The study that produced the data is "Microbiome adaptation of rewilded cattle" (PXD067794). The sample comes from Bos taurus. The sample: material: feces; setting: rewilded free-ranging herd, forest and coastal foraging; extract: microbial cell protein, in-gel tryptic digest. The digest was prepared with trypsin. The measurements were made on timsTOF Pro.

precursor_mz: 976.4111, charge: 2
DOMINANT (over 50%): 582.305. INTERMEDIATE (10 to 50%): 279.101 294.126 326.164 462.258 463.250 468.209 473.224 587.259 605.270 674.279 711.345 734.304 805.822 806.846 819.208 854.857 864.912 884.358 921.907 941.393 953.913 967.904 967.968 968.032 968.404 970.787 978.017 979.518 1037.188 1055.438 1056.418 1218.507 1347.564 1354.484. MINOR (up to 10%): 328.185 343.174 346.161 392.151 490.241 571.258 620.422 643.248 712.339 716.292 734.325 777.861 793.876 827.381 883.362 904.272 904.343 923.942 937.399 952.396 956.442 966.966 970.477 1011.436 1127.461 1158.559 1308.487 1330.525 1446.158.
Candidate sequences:
- WGVFDEYNDDEPFYR	0.99
Molecular formula: C91H114N20O29; Monoisotopic mass: 1950.8061 Da; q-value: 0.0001; Neutral mass: 1950.808 Da; Stretches of unproven order: P12-R15
Peak identities: 343.174 (b3), 490.241 (b4), 582.305 (y4), 587.259 (b5-H2O), 605.270 (b5), 674.279 (y10^2), 711.345 (y5), 716.292 (b6-H2O), 734.304 (b6), 854.857 (y13^2), 883.362 (y14^2), 941.393 (y7), 967.904 (parent-NH3^2), 968.404 (parent-NH3^2 13C), 1011.436 (b8), 1055.438 (y8), 1218.507 (y9), 1330.525 (y10-NH3), 1347.564 (y10)